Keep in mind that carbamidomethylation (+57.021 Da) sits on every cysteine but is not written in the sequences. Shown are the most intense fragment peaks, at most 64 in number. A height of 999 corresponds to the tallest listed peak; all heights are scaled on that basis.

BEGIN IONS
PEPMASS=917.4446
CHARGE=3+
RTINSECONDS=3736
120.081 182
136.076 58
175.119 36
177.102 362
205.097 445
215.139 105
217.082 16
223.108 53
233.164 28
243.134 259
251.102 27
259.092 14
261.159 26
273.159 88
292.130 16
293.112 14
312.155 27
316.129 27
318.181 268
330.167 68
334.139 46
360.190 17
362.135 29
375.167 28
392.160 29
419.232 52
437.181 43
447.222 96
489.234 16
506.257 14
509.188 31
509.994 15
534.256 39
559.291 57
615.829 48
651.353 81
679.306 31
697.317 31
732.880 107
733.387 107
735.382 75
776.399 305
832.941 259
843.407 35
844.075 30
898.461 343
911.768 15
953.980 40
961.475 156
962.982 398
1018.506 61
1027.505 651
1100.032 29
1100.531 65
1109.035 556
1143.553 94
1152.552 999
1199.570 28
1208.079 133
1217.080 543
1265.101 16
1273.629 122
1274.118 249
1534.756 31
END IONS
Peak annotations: 1152.55 y19(2+), 1027.51 y17(2+), 1109.04 y18(2+), 1217.08 y20(2+), 205.10 b2, 962.98 y16(2+), 177.10 a2, 898.46 y15(2+), 776.40 y13(2+), 318.18 b3, 243.13 int. LE, 832.94 y14(2+), 120.08 immonium F, 961.48 y8, 733.39 y12(2+) isotope, 732.88 y12(2+), 215.14 int. LE-28, 447.22 b4, 1143.55 y19-18(2+), 651.35 y11(2+), 735.38 y6, 330.17 int. LES, 1100.53 y18-18(2+) isotope, 1018.51 y17-18(2+), 136.08 immonium Y, 559.29 y9(2+), 223.11 int. SY-28, 419.23 a4, 615.83 y10(2+), 953.98 y16-18(2+), 534.26 b5, 175.12 y1, 679.31 b6-18, 697.32 b6, 509.19 int. ESYE, 1534.76 y13-17, 1100.03 y18-18(2+), 233.16 int. FL-28, 251.10 int. SY, 312.16 int. LES-18, 261.16 int. FL, 360.19 y3-17, 1265.10 y21-17(2+), 217.08 int. ES, 911.77 parent-17(3+), 259.09 int. EE, 293.11 int. YE, 506.26 a5
Candidate: GFLESYEEMLSYALRPETWATTR (prob. 99%)
Modifications: none | Formula: C124H184N30O39S | Monoisotopic mass: 2749.3058 Da | Mass error: +2.3 ppm | Bonds covered: 16 of 22 | Protein match: Mitoguardin 2 (MIGA2, Q7L4E1) | Position in protein: 394-416 | Protein's organism: Homo sapiens

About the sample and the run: Species: Homo sapiens. The proteins had been digested by trypsin. Note that fragmentation was by HCD.